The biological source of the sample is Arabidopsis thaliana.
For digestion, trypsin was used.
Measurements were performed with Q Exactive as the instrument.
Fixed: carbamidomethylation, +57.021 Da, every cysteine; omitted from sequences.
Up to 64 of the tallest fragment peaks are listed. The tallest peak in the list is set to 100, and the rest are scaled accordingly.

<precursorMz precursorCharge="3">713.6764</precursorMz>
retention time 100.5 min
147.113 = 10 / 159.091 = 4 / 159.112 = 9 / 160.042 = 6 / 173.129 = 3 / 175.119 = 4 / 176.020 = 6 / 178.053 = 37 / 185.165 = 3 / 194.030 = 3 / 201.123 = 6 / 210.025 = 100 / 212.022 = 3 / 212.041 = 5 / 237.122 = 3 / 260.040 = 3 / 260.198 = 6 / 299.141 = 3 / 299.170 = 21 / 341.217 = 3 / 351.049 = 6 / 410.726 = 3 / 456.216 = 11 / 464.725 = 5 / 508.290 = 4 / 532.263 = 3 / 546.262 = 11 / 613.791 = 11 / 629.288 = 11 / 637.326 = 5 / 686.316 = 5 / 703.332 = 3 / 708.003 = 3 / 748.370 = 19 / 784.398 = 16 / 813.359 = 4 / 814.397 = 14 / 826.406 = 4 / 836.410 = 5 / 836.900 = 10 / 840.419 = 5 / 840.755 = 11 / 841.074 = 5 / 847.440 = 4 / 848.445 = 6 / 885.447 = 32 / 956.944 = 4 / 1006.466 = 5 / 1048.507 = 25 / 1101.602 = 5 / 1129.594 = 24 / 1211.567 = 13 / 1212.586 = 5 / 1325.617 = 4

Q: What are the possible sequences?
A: ERVEDGKNYYTFEYGLR
Chance of being right: 0.99

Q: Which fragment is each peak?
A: 175.119 -> y1 | 456.216 -> b8-NH3^2 | 464.725 -> b8^2 | 508.290 -> y4 | 546.262 -> b9^2 | 629.288 -> b5 | 637.326 -> y5 | 686.316 -> b6 | 708.003 -> precursor-NH3^3 | 784.398 -> y6 | 814.397 -> b7 | 885.447 -> y7 | 1048.507 -> y8 | 1211.567 -> y9 | 1325.617 -> y10